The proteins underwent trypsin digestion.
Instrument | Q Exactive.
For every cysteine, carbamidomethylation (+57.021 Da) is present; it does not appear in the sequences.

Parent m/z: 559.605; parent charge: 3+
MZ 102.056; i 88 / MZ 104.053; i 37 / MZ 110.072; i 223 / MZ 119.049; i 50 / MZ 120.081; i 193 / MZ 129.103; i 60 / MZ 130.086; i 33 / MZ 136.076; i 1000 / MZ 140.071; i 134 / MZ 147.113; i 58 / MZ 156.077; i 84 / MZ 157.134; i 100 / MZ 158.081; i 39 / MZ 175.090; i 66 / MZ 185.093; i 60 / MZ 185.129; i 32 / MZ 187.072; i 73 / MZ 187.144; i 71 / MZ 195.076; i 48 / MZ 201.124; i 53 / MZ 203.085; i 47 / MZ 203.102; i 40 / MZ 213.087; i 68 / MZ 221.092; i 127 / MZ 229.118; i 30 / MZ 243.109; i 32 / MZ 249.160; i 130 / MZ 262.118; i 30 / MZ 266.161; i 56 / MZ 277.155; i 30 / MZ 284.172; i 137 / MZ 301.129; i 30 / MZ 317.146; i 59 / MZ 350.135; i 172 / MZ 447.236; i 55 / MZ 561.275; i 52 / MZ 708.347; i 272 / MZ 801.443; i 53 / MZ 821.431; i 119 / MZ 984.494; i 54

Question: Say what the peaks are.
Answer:
- y1, 147.113
- y2, 284.172
- y3, 447.236
- y4, 561.275
- y5, 708.347
- y6, 821.431
- y7, 984.494
- y1-H2O, 129.103
- y1-NH3, 130.086
- y2-H2O, 266.161
- b2-H2O, 213.087
- a1, 102.056
- a2, 203.102
- internal-GE, 187.072
- internal-YG, 221.092
- internal-IY-CO, 249.160
- internal-FN, 262.118
- internal-IY, 277.155
- internal-YH, 301.129
- internal-YGE, 350.135
- immonium H, 110.072
- immonium F, 120.081
- immonium Y, 136.076

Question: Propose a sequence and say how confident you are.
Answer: ETIYGEYIFNYHK (confident, 99%)

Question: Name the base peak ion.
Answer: Peak m/z 136.076 -> immonium Y: the immonium ion of tyrosine.

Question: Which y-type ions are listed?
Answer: y1, y2, y3, y4, y5, y6 and y7.

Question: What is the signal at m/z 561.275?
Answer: For m/z 561.275, the assignment is y4: the last 4 residues (NYHK), charge 1+.

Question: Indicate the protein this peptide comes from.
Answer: Arginine deiminase (arcA, S6A2A1, Treponema pedis), residues 184 to 196.